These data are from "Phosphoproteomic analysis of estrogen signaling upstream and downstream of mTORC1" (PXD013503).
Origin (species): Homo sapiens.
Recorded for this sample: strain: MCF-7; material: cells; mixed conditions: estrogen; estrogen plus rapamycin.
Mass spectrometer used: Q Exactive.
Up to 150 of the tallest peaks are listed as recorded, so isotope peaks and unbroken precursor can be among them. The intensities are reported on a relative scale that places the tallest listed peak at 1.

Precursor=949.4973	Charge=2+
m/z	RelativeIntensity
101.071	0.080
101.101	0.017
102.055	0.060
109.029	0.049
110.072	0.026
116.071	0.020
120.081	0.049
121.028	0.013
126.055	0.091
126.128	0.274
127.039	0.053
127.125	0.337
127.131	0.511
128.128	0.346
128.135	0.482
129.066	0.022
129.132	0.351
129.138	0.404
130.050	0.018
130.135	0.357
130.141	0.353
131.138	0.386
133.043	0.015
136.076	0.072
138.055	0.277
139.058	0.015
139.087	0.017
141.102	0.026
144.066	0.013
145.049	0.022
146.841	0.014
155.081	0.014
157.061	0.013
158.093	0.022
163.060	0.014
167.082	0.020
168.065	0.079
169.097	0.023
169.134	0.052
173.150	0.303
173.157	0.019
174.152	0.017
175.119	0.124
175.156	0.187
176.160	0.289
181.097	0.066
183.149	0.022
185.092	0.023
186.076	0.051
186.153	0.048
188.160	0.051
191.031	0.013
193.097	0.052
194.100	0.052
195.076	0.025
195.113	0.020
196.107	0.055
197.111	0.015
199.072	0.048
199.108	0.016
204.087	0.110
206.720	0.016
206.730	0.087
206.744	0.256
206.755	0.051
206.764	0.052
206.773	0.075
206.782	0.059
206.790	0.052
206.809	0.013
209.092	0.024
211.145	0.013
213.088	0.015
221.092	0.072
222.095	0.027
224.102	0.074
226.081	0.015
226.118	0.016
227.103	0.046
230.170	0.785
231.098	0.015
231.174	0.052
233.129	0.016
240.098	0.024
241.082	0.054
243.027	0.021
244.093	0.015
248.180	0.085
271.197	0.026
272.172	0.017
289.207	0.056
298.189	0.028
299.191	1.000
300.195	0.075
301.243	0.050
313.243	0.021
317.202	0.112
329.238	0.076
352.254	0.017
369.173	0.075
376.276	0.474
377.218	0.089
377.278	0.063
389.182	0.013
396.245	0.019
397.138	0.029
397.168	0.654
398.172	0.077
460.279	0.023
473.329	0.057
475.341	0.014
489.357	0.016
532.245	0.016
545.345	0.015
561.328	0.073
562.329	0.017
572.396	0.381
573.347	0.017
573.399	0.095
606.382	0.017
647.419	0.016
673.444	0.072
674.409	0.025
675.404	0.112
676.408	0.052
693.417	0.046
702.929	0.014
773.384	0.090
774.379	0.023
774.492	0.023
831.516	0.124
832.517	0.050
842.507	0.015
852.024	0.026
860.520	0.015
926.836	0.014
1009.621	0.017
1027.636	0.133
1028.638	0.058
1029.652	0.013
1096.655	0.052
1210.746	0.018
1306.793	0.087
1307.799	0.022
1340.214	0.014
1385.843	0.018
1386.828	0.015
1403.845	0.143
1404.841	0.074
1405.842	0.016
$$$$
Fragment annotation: 230.17: cleaved tag, 397.17: b1+, 127.13: reporter, 128.14: reporter, 376.28: y1+, 129.14: reporter, 131.14: reporter, 572.40: y3+, 130.14: reporter, 130.14: reporter, 129.13: reporter, 128.13: reporter, 127.13: reporter, 126.13: reporter, 1403.85: y12-H3PO4+, 1027.64: y8+, 831.52: y6+, 573.40: y3+ isotope, 773.38: b5-H3PO4+, 1306.79: y11-H3PO4+, 398.17: b1+ isotope, 369.17: a1+, 1404.84: y12-H3PO4+ isotope, 673.44: y4+, 377.28: y1+ isotope, 1028.64: y8+ isotope, 231.17: cleaved tag isotope, 1096.66: y9-H3PO4+, 832.52: y6+ isotope, 774.49: y5+, 774.38: b5-H3PO4+ isotope, 1307.80: y11-H3PO4+ isotope, 396.25: b2-H3PO4+, 606.38: b4-H3PO4+, 1009.62: y8-H2O+, 1405.84: y12-H3PO4+ 2nd isotope, 475.34: y2+, 1029.65: y8+ 2nd isotope
Interpretation: (+229.16)-S(+79.97)PPLS(+79.97)PVGTTPVK(+229.16), probability 0.99
Modifications: a TMT 6/10/11-plex tag on the N-terminus, phosphorylation on S1, phosphorylation on S5 and a TMT 6/10/11-plex tag on K13; Theoretical neutral mass: 1896.9769 Da; Mass error: +1.7 ppm; Explained intensity: 55%; Protein match: Ashwin (C2orf49, Q9BVC5); Observed mass: 1896.980 Da; Order not fixed by the main ion series: P2-S5, P6-V7